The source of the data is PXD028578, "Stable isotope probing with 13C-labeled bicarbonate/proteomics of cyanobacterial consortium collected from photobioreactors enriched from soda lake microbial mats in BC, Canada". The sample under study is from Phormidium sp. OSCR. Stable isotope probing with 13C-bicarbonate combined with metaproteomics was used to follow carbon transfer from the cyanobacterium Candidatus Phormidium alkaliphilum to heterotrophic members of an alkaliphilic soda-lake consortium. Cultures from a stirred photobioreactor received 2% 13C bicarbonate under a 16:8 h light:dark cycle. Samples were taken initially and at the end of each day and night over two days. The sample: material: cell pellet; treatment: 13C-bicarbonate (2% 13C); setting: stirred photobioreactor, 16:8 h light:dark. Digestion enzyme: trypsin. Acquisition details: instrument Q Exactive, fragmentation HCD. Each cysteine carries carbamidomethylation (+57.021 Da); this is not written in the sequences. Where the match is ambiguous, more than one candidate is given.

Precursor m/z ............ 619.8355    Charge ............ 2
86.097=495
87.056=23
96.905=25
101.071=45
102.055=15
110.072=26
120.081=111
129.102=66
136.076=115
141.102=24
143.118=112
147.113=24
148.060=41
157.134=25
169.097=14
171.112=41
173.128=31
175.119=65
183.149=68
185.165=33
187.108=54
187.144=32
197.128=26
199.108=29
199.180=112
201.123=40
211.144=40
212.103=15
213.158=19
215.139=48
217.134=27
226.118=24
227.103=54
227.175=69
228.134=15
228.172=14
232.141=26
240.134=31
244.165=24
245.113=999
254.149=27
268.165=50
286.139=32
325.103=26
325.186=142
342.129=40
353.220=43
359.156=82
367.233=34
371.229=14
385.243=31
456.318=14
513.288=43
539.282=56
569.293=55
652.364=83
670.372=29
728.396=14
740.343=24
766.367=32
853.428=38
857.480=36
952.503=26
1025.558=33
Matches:
1) ILGTVGEPINPE (confidence 99%)
Modified residues: none
Share of listed intensity explained: 66%
Cleavages seen: 6 of 11
Termini: one end was not made by the enzyme
Stretches of unproven order: G3-T4, V5-E7, P8-I9
Assignments:
- Imm-L/I, 86.10
- Imm-N, 87.06
- Imm-E, 102.06
- int(LG-CO), 143.12
- y1, 148.06
- int(LG), 171.11
- int(TV-CO), 173.13
- int(PI-CO), 183.15
- a2, 199.18
- int(TV), 201.12
- int(PI), 211.14
- int(NP), 212.10
- y2-H2O, 227.10
- b2, 227.18
- int(IN), 228.13
- y2, 245.11
- int(VGE), 286.14
- int(PIN), 325.19
- y3-NH3, 342.13
- y3, 359.16
- b4-H2O, 367.23
- int(LGTV), 371.23
- b4, 385.24
- y5, 569.29
- b7-H2O, 652.36
- b7, 670.37